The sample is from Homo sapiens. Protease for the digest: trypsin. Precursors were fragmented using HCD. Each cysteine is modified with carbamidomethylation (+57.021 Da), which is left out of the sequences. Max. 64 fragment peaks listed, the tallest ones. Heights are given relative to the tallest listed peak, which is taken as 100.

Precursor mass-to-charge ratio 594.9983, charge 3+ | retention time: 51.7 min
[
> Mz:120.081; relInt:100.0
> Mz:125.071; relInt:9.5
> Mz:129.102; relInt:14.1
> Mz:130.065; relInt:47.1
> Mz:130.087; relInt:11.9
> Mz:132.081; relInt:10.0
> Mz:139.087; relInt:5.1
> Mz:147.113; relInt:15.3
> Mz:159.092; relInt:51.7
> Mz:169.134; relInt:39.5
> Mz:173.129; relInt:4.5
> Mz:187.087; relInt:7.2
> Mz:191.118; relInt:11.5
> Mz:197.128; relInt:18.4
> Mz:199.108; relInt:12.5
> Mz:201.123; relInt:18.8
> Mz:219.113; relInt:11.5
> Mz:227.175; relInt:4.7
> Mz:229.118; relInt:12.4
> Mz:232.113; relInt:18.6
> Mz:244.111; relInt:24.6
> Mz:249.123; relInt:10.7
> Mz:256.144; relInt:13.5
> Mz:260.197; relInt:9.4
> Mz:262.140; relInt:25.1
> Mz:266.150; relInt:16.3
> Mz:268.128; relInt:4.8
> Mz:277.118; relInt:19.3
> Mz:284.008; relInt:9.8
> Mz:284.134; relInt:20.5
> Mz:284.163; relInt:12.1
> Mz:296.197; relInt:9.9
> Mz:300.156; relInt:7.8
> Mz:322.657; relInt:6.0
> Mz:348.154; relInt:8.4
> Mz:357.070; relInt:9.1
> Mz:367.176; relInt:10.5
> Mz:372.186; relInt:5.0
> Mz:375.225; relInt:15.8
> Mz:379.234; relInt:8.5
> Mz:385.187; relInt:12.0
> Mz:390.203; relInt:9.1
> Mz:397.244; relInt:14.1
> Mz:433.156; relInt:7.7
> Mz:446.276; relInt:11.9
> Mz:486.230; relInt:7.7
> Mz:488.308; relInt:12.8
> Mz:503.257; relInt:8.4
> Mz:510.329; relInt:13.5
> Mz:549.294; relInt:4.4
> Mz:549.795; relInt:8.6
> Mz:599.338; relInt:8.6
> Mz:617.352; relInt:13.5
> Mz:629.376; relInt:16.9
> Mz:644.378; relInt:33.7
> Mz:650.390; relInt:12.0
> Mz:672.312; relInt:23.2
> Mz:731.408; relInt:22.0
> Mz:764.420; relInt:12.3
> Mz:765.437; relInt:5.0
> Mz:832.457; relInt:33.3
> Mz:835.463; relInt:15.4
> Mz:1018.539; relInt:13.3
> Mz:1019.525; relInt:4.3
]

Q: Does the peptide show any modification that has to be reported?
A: No, none to report.

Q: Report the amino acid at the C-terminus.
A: The residue is lysine (K).

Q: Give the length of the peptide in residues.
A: The peptide is 16 residues long.

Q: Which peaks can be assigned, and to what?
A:
y1: 147.113
y2: 260.197
y3: 446.276
y5: 644.378
y6: 731.408
y7: 832.457
y8: 1018.539
b2: 197.128
b3: 284.163
b4: 397.244
b5: 510.329
y1-H2O: 129.102
y1-NH3: 130.087
y9-H2O^2: 549.294
b3-H2O: 266.150
b4-H2O: 379.234
b7-H2O: 650.390
a2: 169.134
int(PWT-H2O): 367.176
int(PWT): 385.187
imm W: 159.092

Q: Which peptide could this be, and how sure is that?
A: PVSLLASPWTSPTWLK
Probability: 0.99

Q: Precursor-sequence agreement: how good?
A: The theoretical value, m/z 594.9978, yields a relative error of +0.8 ppm.